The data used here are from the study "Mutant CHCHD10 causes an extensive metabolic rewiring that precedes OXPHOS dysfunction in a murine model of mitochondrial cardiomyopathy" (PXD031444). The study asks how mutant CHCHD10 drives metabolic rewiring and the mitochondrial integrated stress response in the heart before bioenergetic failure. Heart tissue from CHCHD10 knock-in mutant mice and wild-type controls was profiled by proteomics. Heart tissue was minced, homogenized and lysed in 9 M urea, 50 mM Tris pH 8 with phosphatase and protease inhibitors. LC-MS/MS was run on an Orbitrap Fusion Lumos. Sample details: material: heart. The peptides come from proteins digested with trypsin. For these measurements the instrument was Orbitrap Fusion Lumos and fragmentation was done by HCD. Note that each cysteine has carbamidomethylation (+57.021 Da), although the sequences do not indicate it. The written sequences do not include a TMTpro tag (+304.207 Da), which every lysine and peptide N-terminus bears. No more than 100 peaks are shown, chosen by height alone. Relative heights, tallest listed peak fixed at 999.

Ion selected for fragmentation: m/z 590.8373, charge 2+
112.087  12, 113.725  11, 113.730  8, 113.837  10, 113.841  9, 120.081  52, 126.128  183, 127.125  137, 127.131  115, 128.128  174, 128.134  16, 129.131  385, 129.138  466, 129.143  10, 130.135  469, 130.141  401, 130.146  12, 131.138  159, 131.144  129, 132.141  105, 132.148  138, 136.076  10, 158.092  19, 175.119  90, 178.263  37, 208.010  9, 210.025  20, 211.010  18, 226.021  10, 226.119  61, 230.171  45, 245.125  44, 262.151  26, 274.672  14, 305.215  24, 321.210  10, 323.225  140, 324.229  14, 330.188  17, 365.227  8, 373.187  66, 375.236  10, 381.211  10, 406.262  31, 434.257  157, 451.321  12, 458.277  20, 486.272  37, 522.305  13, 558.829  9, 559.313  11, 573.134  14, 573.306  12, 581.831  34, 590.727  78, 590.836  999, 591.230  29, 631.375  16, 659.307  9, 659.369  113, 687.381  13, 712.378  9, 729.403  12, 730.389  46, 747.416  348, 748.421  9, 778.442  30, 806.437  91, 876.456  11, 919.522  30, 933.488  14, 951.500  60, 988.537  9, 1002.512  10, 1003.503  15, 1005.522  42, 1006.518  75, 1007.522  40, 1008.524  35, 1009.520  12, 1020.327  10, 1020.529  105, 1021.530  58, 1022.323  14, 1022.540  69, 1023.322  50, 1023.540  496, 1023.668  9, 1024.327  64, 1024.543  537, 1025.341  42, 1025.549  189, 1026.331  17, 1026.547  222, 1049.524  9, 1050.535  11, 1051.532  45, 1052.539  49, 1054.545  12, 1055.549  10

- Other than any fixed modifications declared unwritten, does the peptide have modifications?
  No, none.

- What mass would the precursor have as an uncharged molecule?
  1179.660 Da, from (m/z − 1.00728) × 2.

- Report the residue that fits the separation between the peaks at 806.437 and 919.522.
  A difference of 113.085 is observed; it matches leucine or isoleucine (L/I), residue mass 113.084.

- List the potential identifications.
  - EPQFISR	98%

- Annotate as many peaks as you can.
  112.087 -> imm(R-NH3), 120.081 -> imm(F), 126.128 -> tag reporter, 127.125 -> tag reporter, 127.131 -> tag reporter, 128.128 -> tag reporter, 128.134 -> tag reporter, 129.131 -> tag reporter, 129.138 -> tag reporter, 129.143 -> tag reporter, 130.135 -> tag reporter, 130.141 -> tag reporter, 130.146 -> tag reporter, 131.138 -> tag reporter, 131.144 -> tag reporter, 132.141 -> tag reporter, 132.148 -> tag reporter, 158.092 -> y1-NH3, 175.119 -> y1, 245.125 -> y2-NH3, 262.151 -> y2, 305.215 -> cleaved tag, 373.187 -> internal PQF, 375.236 -> y3, 406.262 -> a1, 434.257 -> b1, 486.272 -> internal PQFI, 522.305 -> y4, 573.306 -> internal PQFIS, 581.831 -> parent-H2O 2+, 590.836 -> parent 2+, 631.375 -> a3, 659.369 -> b3, 729.403 -> y6-H2O, 730.389 -> y6-NH3, 747.416 -> y6, 748.421 -> y6 13C, 778.442 -> a4, 806.437 -> b4, 919.522 -> b5, 988.537 -> b6-H2O